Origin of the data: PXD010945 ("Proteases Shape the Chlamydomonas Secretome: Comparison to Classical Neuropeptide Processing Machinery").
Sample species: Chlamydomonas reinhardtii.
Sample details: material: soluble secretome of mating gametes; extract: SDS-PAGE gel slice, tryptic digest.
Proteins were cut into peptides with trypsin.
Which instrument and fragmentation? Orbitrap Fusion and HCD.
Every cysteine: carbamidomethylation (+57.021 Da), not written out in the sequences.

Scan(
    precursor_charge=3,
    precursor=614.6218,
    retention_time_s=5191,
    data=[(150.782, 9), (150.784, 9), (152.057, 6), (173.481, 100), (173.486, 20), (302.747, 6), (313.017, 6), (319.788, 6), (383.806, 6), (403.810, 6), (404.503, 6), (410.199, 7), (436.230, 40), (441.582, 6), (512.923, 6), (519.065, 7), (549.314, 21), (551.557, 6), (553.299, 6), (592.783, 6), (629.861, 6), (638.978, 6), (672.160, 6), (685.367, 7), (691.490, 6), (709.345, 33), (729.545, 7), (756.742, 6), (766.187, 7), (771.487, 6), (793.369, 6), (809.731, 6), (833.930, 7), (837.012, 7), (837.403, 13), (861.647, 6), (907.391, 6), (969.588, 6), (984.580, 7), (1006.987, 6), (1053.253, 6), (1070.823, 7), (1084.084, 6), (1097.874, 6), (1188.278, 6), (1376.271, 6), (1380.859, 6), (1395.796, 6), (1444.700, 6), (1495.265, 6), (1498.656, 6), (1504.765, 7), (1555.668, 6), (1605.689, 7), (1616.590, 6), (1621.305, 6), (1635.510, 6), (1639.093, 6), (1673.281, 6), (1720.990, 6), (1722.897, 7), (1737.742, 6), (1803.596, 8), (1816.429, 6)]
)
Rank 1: ELQEAGYDVQCIGFGR
Confidence in the match: 90%
Other possibilities: none in contention
PTMs: only the fixed ones; Monoisotopic mass: 1840.8414 Da; Precursor mass error: +1.2 ppm; Intensity explained: 18%; Cleavages seen: 4 of 15; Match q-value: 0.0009; Source protein: Peptidase M20 dimerisation domain-containing protein (CHLRE_02g105500v5, A8I459); Species: Chlamydomonas reinhardtii; Observed mass: 1840.844 Da; Stretches of unproven order: E1-V9, G13-R16
Interpreted peaks:
436.230: y4+
549.314: y5+
709.345: y6+
837.403: y7+